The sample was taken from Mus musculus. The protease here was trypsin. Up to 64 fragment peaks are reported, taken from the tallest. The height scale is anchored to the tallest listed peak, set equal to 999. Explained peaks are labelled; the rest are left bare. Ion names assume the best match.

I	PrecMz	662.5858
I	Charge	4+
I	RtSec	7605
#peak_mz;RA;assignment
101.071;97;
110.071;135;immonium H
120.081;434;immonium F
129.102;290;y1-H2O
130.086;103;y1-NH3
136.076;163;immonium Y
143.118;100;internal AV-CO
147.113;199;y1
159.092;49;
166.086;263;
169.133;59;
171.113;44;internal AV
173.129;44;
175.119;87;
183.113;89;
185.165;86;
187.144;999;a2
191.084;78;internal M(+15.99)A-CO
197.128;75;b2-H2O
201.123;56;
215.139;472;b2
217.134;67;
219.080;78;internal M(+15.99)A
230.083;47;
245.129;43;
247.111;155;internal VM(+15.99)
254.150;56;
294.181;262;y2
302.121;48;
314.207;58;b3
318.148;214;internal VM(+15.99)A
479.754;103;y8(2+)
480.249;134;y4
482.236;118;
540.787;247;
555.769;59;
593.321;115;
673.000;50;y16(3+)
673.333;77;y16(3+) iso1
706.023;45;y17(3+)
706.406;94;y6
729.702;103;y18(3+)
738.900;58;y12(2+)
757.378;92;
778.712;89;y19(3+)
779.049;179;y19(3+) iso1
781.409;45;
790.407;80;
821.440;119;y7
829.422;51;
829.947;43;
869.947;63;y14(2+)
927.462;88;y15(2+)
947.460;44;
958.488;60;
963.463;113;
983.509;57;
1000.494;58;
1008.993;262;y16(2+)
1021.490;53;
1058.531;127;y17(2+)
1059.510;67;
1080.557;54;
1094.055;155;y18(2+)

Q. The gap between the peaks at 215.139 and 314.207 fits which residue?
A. gap=99.068; residue=valine (V); residue mass=99.068

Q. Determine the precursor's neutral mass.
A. Taking the proton mass 1.00728 off the m/z and then multiplying by 4 gives 2646.314 Da.

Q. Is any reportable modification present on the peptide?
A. Yes. Present: oxidation on M4.

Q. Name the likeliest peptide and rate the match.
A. TLVM(+15.99)AVYDFDRFSKHDIIGEFK, high

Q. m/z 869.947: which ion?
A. Ion: y14(2+). m/z: 869.947. Corresponds to the last 14 residues (FDRFSKHDIIGEFK), charge 2+.

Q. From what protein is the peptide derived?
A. Synaptotagmin-1 (Syt1, P46096), residues 223 to 244.

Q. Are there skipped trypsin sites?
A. Yes, 2; the enzyme did not cut after R11 and K14.